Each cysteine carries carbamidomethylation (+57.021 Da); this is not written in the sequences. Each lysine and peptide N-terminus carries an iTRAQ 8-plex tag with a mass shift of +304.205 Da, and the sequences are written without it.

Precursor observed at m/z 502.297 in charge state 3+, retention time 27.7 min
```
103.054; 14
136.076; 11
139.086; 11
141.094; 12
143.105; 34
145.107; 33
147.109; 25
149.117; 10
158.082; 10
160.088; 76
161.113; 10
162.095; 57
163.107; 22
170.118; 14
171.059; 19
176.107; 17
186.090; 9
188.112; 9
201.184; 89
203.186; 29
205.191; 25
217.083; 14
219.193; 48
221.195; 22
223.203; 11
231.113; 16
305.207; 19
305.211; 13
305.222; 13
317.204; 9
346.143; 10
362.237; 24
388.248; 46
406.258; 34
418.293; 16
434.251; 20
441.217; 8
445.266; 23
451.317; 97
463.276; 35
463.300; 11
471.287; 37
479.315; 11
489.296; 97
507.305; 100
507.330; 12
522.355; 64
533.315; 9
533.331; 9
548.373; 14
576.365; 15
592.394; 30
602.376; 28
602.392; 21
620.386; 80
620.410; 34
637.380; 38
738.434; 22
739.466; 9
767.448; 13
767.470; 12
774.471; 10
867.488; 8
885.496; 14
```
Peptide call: TTIFTDAK (99%)
Modified residues: only the fixed ones
Chemical formula: C54[13C]14H113N15[15N]2O20
Order not fixed by the main ion series: none
Ion assignments: y1 (451.317), y2 (522.355), y3 (637.380), y4 (738.434), y5 (885.496), b1 (406.258), b2 (507.305), b3 (620.386), b4 (767.470), y5-H2O (867.488), y5-H2O++ (434.251), b2-H2O (489.296), b3-H2O (602.376), a2 (479.315), a3 (592.394), a4 (739.466), cleaved tag (305.211)

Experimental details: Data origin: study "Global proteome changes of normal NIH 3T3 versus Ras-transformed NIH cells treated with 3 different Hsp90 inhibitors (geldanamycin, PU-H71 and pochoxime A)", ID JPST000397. Sample organism: Mus musculus. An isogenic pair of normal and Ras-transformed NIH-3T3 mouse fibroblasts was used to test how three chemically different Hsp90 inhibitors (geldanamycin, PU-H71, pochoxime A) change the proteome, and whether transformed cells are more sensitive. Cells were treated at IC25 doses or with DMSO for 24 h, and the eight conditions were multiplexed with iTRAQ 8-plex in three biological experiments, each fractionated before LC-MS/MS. The digestion used trypsin. Spectra were acquired on TripleTOF 5600.